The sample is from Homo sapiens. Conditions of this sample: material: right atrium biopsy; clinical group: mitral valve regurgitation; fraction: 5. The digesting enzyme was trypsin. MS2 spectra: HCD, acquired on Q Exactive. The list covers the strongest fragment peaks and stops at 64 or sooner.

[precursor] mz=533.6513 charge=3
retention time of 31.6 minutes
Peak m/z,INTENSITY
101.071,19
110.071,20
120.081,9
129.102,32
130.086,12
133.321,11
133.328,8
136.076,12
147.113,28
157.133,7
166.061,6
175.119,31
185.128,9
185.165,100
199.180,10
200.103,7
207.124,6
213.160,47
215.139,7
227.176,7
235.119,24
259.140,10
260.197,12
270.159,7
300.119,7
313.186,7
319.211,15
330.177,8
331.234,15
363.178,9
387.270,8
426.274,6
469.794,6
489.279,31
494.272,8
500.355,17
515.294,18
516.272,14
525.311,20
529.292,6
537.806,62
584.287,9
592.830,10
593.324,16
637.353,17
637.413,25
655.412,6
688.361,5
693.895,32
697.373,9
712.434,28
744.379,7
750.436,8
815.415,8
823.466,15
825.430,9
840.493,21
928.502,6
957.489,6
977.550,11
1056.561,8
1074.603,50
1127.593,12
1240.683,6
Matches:
1. VLLAQPHQGGPAVALK: secure, 99%
Molecular formula: C73H123N21O19
Monoisotopic mass: 1597.9304 Da
Bond coverage: 11 of 15
Protein match: Uncharacterized serine/threonine-protein kinase SBK3 (SBK3, P0C264)
Position in protein: 57-72
Taxon: Homo sapiens
Precursor neutral mass: 1597.932 Da
Order not fixed by the main ion series: A4-Q5, G10-V13
Matched peaks:
  185.17 a2
  537.81 y11++
  1074.60 y11
  213.16 b2
  693.90 y14++
  129.10 y1-H2O
  489.28 y10++
  712.43 y8
  147.11 y1
  235.12 internal PH
  840.49 y9
  110.07 H immonium
  101.07 Q immonium
  637.35 y13++
  593.32 y12-NH3++
  331.23 y3
  823.47 y9-NH3
  260.20 y2
  130.09 y1-NH3
  977.55 y10
  199.18 internal LL-CO
  363.18 internal QPH
  185.13 internal LA
  750.44 y15++
  313.19 internal LAQ
  227.18 internal LL
  157.13 internal LA-CO
  200.10 internal AQ
  207.12 internal PH-CO
  529.29 y11-NH3++
  426.27 internal LLAQ
  655.41 y7